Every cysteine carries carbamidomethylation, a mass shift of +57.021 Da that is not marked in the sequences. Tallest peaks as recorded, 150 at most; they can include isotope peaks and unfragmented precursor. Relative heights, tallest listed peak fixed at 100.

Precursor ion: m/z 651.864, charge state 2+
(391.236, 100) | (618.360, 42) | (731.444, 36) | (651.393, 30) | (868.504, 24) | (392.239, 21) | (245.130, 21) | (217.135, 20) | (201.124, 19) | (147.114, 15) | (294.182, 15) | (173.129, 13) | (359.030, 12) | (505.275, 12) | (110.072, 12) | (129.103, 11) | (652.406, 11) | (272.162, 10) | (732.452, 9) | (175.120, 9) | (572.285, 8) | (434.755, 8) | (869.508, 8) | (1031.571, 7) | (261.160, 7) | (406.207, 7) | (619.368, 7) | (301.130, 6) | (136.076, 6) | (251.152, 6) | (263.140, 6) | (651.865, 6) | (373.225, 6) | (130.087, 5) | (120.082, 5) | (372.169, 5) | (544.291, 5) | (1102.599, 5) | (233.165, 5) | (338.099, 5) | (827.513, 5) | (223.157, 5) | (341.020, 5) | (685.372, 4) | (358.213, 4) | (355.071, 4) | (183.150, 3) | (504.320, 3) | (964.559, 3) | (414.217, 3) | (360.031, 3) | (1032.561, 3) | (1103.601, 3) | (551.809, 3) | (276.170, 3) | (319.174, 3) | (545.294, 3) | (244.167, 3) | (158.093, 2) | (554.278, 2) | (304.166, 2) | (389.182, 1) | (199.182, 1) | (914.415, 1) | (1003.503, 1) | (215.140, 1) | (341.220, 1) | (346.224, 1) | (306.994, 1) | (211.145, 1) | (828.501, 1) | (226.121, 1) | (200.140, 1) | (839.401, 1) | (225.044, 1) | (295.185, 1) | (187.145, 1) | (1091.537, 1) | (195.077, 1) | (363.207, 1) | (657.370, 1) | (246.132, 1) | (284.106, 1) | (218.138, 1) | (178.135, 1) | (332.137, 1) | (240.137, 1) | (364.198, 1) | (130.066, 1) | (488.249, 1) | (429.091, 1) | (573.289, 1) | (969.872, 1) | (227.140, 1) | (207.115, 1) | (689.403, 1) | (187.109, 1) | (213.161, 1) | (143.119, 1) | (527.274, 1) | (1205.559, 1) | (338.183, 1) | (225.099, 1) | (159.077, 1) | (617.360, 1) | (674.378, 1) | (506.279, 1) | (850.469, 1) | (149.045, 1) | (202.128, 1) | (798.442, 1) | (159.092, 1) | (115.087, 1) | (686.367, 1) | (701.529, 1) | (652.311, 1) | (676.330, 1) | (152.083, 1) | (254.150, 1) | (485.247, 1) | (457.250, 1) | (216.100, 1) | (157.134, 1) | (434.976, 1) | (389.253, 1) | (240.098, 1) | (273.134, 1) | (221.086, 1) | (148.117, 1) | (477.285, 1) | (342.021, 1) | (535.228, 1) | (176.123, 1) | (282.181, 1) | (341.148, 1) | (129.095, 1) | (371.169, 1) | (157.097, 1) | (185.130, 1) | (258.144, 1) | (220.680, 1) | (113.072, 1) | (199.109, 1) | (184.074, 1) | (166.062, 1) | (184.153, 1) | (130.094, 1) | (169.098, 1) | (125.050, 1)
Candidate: SLAYHIIVSGSR
Confidence in the match: high
Lower-ranked matches: -
Modified residues: none | Molecular formula: C58H95N17O17 | Calculated monoisotopic mass: 1301.7092 Da | Matched intensity: 44% | Protein: WD repeat and FYVE domain-containing protein 3 (WDFY3, Q8IZQ1) | Protein positions: 3136-3147 | Residues the ladder does not order: S1-L2, G10-S11
Annotation: imm. H = 110.072, imm. Y = 136.076, internal LA-CO = 157.134, y1-NH3 = 158.093, internal VS-H2O = 169.098, a2 = 173.129, y1 = 175.120, y1 M+1 = 176.123, internal LA = 185.130, internal VS = 187.109, b2 = 201.124, b2 M+1 = 202.128, internal IV = 213.161, internal HI-CO = 223.157, a3 = 244.167, internal HI = 251.152, b3-H2O = 254.150, b3 = 272.162, internal YH-CO = 273.134, internal YH = 301.130, y3 = 319.174, internal AYH = 372.169, y4-NH3 = 389.182, y4 = 406.207, internal YHI = 414.217, y8^2+ = 434.755, y5-NH3 = 488.249, y5 = 505.275, y5 M+1 = 506.279, a5 = 544.291, a5 M+1 = 545.294, y10^2+ = 551.809, b5-H2O = 554.278, b5 = 572.285, b5 M+1 = 573.289, y6 = 618.360, y6 M+1 = 619.368, prec^2+ = 651.865, b6 = 685.372, y7 = 731.444, y7 M+1 = 732.452, y8 = 868.504, y8 M+1 = 869.508, y9 = 1031.571, y10 = 1102.599, y10 M+1 = 1103.601

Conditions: Origin (species): Homo sapiens. Fragmentation type: HCD.